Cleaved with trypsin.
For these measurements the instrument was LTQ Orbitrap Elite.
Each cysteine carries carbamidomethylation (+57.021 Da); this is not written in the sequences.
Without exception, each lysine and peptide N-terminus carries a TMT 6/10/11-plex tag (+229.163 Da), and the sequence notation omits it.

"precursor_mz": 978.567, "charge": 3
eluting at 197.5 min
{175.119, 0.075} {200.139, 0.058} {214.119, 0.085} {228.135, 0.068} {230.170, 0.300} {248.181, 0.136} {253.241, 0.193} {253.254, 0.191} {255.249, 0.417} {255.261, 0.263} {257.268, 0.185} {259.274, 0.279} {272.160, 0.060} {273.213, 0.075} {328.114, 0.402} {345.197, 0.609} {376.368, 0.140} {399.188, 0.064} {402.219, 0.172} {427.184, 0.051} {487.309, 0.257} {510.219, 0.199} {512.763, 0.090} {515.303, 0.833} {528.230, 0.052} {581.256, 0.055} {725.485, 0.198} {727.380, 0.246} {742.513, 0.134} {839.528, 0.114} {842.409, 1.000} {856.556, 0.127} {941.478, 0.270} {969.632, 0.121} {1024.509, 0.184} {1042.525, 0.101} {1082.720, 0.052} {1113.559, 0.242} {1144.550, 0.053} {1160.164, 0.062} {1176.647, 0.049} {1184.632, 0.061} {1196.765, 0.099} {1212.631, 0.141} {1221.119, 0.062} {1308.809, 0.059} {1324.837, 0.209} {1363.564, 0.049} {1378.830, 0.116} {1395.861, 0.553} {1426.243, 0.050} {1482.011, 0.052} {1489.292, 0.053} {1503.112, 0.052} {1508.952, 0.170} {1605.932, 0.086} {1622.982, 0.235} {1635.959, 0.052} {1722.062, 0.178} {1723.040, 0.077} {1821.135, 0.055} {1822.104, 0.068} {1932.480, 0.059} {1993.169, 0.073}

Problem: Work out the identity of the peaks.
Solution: 842.409 -> b6, 515.303 -> b3, 345.197 -> b1, 1395.861 -> y11, 328.114 -> internal PDD, 230.170 -> intact tag, 941.478 -> b7, 487.309 -> a3, 727.380 -> b5, 1113.559 -> b9, 1622.982 -> y13, 1324.837 -> y10, 725.485 -> y4-NH3, 1024.509 -> b8-H2O, 1722.062 -> y14, 402.219 -> b2, 1508.952 -> y12, 1212.631 -> b10, 742.513 -> y4, 856.556 -> y5, 969.632 -> y6, 1378.830 -> y11-NH3, 839.528 -> y5-NH3, 1042.525 -> b8, 1196.765 -> y8, 214.119 -> internal VN, 175.119 -> y1, 228.135 -> internal NL, 1184.632 -> a10, 272.160 -> internal VTA, 200.139 -> internal NL-CO, 1821.135 -> y15, 1082.720 -> y7, 528.230 -> internal PDDVT, 427.184 -> internal PDDV

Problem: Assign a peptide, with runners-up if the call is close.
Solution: N(deam)GIPDDVTAVVNLAGANILNPLKR
Match confidence: very strong, 99%

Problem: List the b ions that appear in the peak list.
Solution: b1, b2, b3, b5, b6, b7, b8, b9 and b10.

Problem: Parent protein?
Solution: Epimerase family protein SDR39U1 (MGAL_10B027931, A0A8B6BJ87), residues 47 to 70 (other genes whose proteins hold it: 1).

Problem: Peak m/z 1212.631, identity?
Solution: The peak at m/z 1212.631 comes from b10, that is, the first 10 residues (NGIPDDVTAV), charge 1+.

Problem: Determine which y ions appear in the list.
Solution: y1, y4, y5, y6, y7, y8, y10, y11, y12, y13, y14 and y15.